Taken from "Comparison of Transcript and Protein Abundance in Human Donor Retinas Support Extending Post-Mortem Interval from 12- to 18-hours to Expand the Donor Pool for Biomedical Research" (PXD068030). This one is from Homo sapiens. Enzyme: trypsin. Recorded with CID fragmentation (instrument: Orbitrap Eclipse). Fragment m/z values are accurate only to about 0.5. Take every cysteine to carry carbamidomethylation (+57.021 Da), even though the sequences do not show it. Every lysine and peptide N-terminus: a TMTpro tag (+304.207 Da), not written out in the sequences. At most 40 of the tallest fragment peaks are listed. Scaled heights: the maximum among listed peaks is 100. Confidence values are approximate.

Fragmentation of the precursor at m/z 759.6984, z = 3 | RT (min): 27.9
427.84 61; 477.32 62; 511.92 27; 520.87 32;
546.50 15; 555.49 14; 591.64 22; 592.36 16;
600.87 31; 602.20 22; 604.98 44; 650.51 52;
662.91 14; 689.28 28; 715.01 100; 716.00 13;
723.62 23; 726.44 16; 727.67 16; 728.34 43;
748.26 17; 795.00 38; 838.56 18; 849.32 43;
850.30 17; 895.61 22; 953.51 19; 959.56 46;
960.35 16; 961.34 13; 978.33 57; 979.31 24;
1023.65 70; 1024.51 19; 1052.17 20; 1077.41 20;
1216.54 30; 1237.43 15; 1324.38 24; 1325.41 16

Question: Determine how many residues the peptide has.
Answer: It contains 17 residues.

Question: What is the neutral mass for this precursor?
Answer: Neutral mass = 3 × (m/z − 1.00728) = 2276.073 Da.

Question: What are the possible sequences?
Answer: HGNIQVSCVECSNQQGR 99%

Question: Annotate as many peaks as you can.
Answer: b5(2+) 427.84; b6(2+) 477.32; b7(2+) 520.87; b8(2+) 600.87; y5 602.20; b9(2+) 650.51; y11(2+) 662.91; y6 689.28; b10(2+) 715.01; b4 726.44; b11(2+) 795.00; b12(2+) 838.56; y7 849.32; y7+i 850.30; b13(2+) 895.61; b6 953.51; b14(2+) 959.56; y8 978.33; y8+i 979.31; b15(2+) 1023.65; b16(2+) 1052.17; y9 1077.41; y10 1237.43; y11 1324.38; y11+i 1325.41

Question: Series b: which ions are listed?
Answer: b4, b5, b6, b7, b8, b9, b10, b11, b12, b13, b14, b15 and b16.

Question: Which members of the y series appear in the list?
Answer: y5, y6, y7, y8, y9, y10 and y11.

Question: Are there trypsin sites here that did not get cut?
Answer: Zero missed sites.